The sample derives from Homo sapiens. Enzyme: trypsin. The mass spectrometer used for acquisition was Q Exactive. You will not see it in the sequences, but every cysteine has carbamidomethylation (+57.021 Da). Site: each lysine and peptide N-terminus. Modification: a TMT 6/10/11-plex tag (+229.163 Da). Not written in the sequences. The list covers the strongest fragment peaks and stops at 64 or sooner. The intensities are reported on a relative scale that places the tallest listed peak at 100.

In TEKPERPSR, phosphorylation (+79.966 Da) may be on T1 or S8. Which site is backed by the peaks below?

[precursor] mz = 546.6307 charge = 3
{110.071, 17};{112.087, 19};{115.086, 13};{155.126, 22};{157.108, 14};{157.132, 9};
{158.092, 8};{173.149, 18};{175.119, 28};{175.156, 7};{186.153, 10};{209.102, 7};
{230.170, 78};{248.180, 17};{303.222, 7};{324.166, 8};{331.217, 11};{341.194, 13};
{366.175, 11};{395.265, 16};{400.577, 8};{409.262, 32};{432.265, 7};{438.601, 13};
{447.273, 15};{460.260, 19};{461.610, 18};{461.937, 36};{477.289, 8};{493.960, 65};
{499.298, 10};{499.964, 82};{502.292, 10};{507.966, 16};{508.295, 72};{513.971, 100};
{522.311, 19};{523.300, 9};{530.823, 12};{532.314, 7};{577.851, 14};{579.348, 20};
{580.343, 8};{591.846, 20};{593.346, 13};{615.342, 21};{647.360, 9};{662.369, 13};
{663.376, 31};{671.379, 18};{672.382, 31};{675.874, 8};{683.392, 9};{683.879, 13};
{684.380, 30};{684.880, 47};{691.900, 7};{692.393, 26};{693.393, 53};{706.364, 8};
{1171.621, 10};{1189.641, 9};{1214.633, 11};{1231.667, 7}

S8 bears the modification, and the peptide is TEKPERPS(ph)R. The site that agrees with b3^2 at 409.262, b2 at 460.260 and b5^2 at 522.311 is S8 and not T1.

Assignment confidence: firm
Ions assigned: imm(R-NH3) 112.087, y1-H2O 157.108, y1-NH3 158.092, y1 175.119, cleaved tag 230.170, a1 303.222, b1 331.217, y3-H3PO4 341.194, b3^2 409.262, a2 432.265, b2 460.260, precursor-H3PO4^3 513.971, b5^2 522.311, b6-NH3^2 591.846, b8-H3PO4^2 683.392